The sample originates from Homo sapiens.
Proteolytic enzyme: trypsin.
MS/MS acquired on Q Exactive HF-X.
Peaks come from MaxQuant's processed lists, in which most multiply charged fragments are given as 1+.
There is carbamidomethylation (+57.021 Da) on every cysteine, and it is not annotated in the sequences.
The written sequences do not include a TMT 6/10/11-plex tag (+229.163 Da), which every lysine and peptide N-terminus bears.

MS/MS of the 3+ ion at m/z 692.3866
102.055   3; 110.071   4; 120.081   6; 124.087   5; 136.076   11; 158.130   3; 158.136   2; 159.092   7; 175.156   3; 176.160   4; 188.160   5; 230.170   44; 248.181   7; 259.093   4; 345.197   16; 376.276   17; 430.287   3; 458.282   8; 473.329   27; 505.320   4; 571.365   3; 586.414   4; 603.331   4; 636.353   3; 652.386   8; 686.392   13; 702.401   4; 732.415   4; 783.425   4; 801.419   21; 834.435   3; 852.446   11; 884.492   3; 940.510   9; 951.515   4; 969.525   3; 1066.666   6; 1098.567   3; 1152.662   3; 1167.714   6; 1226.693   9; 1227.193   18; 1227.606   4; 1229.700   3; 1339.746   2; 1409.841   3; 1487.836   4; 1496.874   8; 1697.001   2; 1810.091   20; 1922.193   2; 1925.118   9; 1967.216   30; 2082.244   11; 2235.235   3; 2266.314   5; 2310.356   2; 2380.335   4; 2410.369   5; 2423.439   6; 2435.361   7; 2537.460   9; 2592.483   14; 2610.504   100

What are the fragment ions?
102.055  E immonium
120.081  F immonium
136.076  Y immonium
230.170  tag ion
376.276  y1+
473.329  y2+
586.414  y3+
636.353  b4+
783.425  b5+
852.446  b6-H2O+
951.515  b7-H2O+
969.525  b7+
1098.567  b8+
1227.606  b9+

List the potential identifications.
TFGTFSVEEYVLPK
Conf.: almost certain

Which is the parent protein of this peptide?
Alpha-2-macroglobulin-like protein 1 (A2ML1, A8K2U0), residues 205 to 218.